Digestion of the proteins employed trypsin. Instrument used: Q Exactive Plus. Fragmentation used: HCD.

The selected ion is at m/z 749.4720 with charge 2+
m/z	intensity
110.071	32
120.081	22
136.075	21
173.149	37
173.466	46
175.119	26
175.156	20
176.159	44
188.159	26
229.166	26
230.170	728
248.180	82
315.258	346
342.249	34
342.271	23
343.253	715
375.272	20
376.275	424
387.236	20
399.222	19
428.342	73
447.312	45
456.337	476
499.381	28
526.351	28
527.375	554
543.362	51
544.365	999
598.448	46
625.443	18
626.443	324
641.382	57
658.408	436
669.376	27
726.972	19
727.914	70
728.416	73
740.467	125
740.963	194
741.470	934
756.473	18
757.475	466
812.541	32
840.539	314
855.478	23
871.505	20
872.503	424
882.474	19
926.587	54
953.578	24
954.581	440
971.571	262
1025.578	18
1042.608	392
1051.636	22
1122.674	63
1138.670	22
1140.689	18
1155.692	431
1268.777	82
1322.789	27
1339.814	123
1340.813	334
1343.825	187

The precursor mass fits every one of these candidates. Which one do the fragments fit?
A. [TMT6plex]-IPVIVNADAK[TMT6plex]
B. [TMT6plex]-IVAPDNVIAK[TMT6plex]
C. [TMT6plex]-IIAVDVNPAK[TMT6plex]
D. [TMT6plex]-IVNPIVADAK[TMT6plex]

[TMT6plex]-IIAVDVNPAK[TMT6plex], option C. A count of matched b and y ions gives 6 for A, 6 for B, 18 for C and 6 for D.

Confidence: almost certain, 99%
Annotated peaks: 230.170 cleaved tag | 315.258 a1 | 343.253 b1 | 376.275 y1 | 399.222 internal IAVD | 428.342 a2 | 447.312 y2 | 456.337 b2 | 499.381 a3 | 526.351 y3-18 | 527.375 b3 | 544.365 y3 | 598.448 a4 | 626.443 b4 | 641.382 y4-17 | 658.408 y4 | 740.467 precursor-18(2+) | 740.963 precursor-17(2+) | 741.470 b5 | 757.475 y5 | 812.541 a6 | 840.539 b6 | 855.478 y6-17 | 872.503 y6 | 926.587 a7 | 954.581 b7 | 971.571 y7 | 1025.578 y8-17 | 1042.608 y8 | 1051.636 b8 | 1122.674 b9 | 1138.670 y9-17 | 1155.692 y9